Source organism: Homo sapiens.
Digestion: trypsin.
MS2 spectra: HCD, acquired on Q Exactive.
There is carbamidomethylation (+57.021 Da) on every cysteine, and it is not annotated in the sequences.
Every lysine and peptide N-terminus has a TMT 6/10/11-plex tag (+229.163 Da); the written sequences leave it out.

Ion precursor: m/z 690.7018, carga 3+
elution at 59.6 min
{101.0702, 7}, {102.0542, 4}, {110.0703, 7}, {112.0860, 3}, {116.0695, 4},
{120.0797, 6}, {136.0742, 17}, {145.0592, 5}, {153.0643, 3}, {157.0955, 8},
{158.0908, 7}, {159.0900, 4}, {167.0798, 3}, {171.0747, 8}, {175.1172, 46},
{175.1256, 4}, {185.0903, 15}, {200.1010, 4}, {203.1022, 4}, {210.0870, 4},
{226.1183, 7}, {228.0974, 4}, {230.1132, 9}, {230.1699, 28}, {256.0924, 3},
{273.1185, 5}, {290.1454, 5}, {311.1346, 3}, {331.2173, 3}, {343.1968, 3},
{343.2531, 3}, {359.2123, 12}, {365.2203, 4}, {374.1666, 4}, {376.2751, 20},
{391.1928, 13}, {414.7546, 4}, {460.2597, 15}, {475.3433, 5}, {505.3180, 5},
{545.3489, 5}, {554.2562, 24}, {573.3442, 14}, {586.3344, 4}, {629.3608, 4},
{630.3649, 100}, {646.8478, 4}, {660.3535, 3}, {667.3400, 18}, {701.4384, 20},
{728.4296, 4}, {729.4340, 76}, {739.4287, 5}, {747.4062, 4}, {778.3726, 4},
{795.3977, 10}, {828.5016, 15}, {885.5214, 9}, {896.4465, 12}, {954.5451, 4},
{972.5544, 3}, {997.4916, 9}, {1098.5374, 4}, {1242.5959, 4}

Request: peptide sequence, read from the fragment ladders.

In neutral form, the 3+ precursor at m/z 690.7018 has a mass of 2069.084 Da.

With water plus a proton (19.018) as the starting point, the y ladder from the C-terminus reads:
y1 175.1172: +156.0994 = R
y2 290.1454: +115.0282 = D
y3 391.1928: +101.0474 = T
y4 554.2562: +163.0634 = Y
y5 667.3400: +113.0838 = L/I
y6 795.3977: +128.0577 = Q
y7 896.4465: +101.0488 = T
y8 997.4916: +101.0451 = T
y9 1098.5374: +101.0458 = T
y11 1242.5959: +144.0585 = tentatively G + S, order unknown
Gap between the last y ion and the whole peptide (MH+): 827.49 = residues not identified by this step

The b series is read from the N-terminus and starts from a proton (1.007):
b1 359.2123: +358.2050 = E with the terminal +229.16
b2 460.2597: +101.0474 = T
b3 573.3442: +113.0845 = L/I
b4 630.3649: +57.0207 = G
b5 729.4340: +99.0691 = V
b6 828.5016: +99.0676 = V
b7 885.5214: +57.0198 = G
b8 972.5544: +87.0330 = S

With a calculated mass of 2069.084 Da, ETLGVVGSTTTQLYTDR is the matched peptide. The mass differences alone cannot distinguish L from I.

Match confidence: 0.99
Ions assigned: Q immonium = 101.0702; E immonium = 102.0542; R-NH3 immonium = 112.0860; Y immonium = 136.0742; internal GS = 145.0592; internal GV = 157.0955; y(1)-NH3+ = 158.0908; y(1)+ = 175.1172; internal TT-H2O = 185.0903; internal TT = 203.1022; internal TQ = 230.1132; whole tag = 230.1699; y(2)-NH3+ = 273.1185; y(2)+ = 290.1454; a(1)+ = 331.2173; internal TQL = 343.1968; b(1)+ = 359.2123; y(3)-NH3+ = 374.1666; y(3)+ = 391.1928; b(2)+ = 460.2597; a(3)+ = 545.3489; y(4)+ = 554.2562; b(3)+ = 573.3442; b(4)+ = 630.3649; y(5)+ = 667.3400; a(5)+ = 701.4384; b(5)+ = 729.4340; y(6)-NH3+ = 778.3726; y(6)+ = 795.3977; b(6)+ = 828.5016; b(7)+ = 885.5214; y(7)+ = 896.4465; b(8)-H2O+ = 954.5451; b(8)+ = 972.5544; y(8)+ = 997.4916; y(9)+ = 1098.5374; y(11)+ = 1242.5959